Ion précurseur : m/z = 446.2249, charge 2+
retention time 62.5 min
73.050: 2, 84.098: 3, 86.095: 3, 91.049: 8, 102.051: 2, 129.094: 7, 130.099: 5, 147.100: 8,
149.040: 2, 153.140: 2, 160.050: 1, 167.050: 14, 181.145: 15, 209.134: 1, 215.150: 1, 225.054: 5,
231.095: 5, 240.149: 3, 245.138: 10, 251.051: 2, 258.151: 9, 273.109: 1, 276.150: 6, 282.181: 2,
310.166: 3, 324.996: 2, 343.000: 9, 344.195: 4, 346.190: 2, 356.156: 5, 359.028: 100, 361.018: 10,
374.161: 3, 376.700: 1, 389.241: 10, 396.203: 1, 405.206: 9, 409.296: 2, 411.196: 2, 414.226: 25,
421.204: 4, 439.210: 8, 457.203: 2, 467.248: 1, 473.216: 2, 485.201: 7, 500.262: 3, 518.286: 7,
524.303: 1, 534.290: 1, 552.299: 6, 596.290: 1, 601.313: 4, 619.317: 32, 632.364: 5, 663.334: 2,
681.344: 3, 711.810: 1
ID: MELEIEK (probable, 90%)
Calculated monoisotopic mass: 890.4419 Da
Backbone bonds with an ion: 3 of 6
From protein: Protein hinderin (KIAA1328, Q86T90)
Precursor neutral mass: 890.435 Da
Residues whose order the peaks leave open: M1-L3, E6-K7
Fragment annotation: 86.095 = imm(L/I), 276.150 = y2+, 389.241 = y3+, 485.201 = b4-H2O+, 500.262 = y4-H2O+, 518.286 = y4+

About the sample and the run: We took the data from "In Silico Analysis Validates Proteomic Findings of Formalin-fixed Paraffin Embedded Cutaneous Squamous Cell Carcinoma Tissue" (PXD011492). Organism: Homo sapiens. Sample details: material: skin tissue, formalin-fixed paraffin-embedded, laser-capture microdissected; clinical group: normal skin. Protein digestion was performed with trypsin. Acquired on LTQ Orbitrap.